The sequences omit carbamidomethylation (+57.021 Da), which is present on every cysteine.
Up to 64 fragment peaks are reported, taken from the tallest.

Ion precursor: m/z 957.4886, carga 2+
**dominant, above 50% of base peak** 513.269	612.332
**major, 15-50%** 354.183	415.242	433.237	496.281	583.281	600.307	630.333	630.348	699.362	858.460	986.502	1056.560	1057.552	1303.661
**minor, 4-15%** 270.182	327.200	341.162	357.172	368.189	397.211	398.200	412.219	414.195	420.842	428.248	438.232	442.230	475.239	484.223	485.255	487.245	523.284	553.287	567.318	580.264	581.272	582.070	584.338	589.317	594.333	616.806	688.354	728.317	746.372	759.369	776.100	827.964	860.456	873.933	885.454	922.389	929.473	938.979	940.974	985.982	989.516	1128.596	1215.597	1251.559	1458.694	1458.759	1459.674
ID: AVADVGVSSAAGALDPTAWR 0.99
Molecular formula: C83H132N24O28; Mass error: -0.9 ppm; Protein: DUF4136 domain-containing protein (CCNA_03437, A0A0H3CCA5); Residues: 83-102; Measured neutral mass: 1912.963 Da; Residues the ladder does not order: A1-D4, L14-D15, P16-R20
Matched peaks: 357.17 [b4], 438.23 [b5-H2O], 513.27 [b6], 584.34 [a7], 594.33 [b7-H2O], 612.33 [b7], 630.33 [y5], 699.36 [b8], 858.46 [y7], 929.47 [y8], 986.50 [y9], 1057.55 [y10], 1128.60 [y11], 1215.60 [y12], 1458.76 [y15]

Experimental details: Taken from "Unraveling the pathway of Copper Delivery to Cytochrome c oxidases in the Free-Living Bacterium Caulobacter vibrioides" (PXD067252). The biological material was derived from Caulobacter vibrioides NA1000. Sample details: strain: NA1000; material: whole cells. Digestion protease: trypsin. Data were collected on timsTOF Pro.